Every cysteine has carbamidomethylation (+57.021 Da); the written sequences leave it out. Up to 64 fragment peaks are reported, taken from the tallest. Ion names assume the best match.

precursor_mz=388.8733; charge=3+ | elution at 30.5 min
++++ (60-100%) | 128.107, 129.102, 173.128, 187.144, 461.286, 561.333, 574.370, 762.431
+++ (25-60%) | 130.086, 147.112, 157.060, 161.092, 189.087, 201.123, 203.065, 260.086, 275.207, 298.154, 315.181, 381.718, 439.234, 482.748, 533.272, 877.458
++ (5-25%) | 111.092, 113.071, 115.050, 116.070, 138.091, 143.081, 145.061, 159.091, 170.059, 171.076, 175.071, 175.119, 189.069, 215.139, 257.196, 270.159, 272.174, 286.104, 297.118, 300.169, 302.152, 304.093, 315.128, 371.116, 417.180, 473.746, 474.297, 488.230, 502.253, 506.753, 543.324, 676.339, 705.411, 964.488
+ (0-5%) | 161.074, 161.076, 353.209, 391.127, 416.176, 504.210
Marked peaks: {"129.102": "y1-H2O", "130.086": "y1-NH3", "147.112": "y1", "159.091": "imm W", "161.074": "internal GM-CO", "161.092": "internal TS-CO", "171.076": "internal TS-H2O", "173.128": "a2", "175.071": "internal SD-CO", "189.069": "internal GM", "189.087": "internal TS", "201.123": "b2", "203.065": "internal SD", "257.196": "y2-H2O", "260.086": "internal SDG", "272.174": "internal LW-CO", "275.207": "y2", "300.169": "internal LW", "302.152": "internal GML", "304.093": "internal DGM", "315.181": "internal WK", "353.209": "y5^2", "381.718": "y6^2", "391.127": "internal SDGM", "417.180": "internal DGML", "439.234": "y7^2", "461.286": "y3", "473.746": "y8-H2O^2", "482.748": "y8^2", "488.230": "internal GMLW", "533.272": "y9^2", "574.370": "y4", "705.411": "y5", "762.431": "y6", "877.458": "y7", "964.488": "y8"}
Suggested sequence: VTSDGMLWKK (prob. 99%)
Modified residues: none
Elemental formula: C52H85N13O15S
Calculated mass: 1163.6009 Da
Precursor mass error: -2.4 ppm
Neutral mass: 1163.598 Da

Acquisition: Organism: Homo sapiens. Proteins were subjected to digestion with trypsin. Spectra were acquired by HCD fragmentation.